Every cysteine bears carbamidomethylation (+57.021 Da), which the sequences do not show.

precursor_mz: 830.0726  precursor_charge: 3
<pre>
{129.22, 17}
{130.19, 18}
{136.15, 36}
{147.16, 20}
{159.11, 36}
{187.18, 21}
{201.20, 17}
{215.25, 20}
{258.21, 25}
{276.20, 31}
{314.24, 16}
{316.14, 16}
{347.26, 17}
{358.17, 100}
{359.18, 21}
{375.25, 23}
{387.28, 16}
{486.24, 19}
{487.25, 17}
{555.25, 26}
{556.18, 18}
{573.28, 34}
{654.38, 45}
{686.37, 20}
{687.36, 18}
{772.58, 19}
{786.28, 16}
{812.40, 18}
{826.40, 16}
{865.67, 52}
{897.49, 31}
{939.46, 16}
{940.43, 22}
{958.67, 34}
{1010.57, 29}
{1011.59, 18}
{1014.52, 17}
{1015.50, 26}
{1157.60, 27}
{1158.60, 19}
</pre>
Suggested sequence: [Gln->pyro-Glu]-QVM[Oxidation]QSWADAEWFLSRPPLAEK (confident)
Chemical formula: C114H166N28O33S
Theoretical neutral mass: 2487.1893 Da
Precursor error: +2.7 ppm
Share of listed intensity explained: 63%
Measured neutral mass: 2487.196 Da
Order not shown by the fragments: Q1-M3, A7-D8, A9-W11, S14-R15, P16-L18
Peaks accounted for: 358.17 (b3), 865.67 (y15^2+), 654.38 (y6), 159.11 (immonium W), 958.67 (y16^2+), 573.28 (b5 or b10^2+), 276.20 (y2), 897.49 (y8), 1010.57 (y9), 1157.60 (y10), 555.25 (b5-H2O), 258.21 (y2-H2O), 359.18 (b3 M+1), 147.16 (y1), 486.24 (b4), 1158.60 (y10 M+1), 772.58 (y13^2+), 812.40 (b7-H2O), 1011.59 (y9 M+1), 129.22 (y1-H2O), 347.26 (y3)

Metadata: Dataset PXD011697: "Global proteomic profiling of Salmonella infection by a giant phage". Taxonomy: Salmonella phage SPN3US. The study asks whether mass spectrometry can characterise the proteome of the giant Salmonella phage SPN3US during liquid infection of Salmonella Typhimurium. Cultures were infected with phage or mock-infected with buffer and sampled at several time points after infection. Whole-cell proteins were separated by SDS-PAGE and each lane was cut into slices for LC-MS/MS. Experimental condition: material: cells; medium: M9CA medium with glucose. The proteins were cleaved with trypsin. Acquisition instrument: Orbitrap Fusion Lumos. Expect fragment mass errors of up to 0.5 m/z.